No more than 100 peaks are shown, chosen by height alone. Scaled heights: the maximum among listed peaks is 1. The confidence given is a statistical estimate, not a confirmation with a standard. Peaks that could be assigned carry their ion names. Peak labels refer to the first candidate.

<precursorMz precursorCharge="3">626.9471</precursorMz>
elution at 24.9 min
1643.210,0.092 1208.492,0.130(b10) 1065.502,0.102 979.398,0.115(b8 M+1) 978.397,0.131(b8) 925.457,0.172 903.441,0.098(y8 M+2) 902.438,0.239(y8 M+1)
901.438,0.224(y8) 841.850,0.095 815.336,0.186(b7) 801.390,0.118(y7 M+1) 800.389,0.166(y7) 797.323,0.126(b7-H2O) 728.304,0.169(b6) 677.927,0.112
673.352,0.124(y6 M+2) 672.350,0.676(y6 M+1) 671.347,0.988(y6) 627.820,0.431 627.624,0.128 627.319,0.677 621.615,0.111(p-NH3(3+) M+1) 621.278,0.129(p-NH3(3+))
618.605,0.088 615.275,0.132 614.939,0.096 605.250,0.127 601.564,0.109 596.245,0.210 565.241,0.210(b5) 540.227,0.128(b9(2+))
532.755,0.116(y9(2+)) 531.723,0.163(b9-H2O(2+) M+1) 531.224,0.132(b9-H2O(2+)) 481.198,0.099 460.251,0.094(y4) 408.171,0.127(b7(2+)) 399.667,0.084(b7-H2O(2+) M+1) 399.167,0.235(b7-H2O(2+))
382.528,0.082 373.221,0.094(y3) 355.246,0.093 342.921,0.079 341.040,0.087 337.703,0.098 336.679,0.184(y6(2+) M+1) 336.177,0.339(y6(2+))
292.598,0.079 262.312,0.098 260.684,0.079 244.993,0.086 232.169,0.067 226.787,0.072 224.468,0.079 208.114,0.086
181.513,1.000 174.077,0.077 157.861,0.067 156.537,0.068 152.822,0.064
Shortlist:
1) RSSSM(+15.99)YSYTEPNSPTR - high, 99%
Mods: oxidation on M5
Molecular formula: C77H119N23O30S
Precursor mass error: -1.0 ppm
Share of listed intensity explained: 53%
Backbone bonds with an ion: 8 of 15
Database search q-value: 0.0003
Protein match: Uncharacterized protein (CHLRE_13g562250v5, A0A2K3CZ11)
Protein positions: 787-802
Neutral mass: 1877.819 Da
Stretches of unproven order: R1-M5, P11-N12, P14-R16

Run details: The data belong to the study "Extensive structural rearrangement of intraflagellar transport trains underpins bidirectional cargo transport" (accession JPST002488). The sample is from Chlamydomonas reinhardtii. Conditions of this sample: strain: CC-4422 (dhc1b-3, mt+); genotype: dhc1b-3 temperature-sensitive dynein-2 heavy chain mutant; material: cilia; treatment: 34 °C for 10 hours, in situ DSSO cross-linking; medium: Tris-acetate-phosphate (TAP); extract: DSSO cross-linked peptides, size exclusion chromatography fraction; fraction: SEC B12. The protein sample was treated with trypsin for digestion. Mass spectrometer: Orbitrap Eclipse.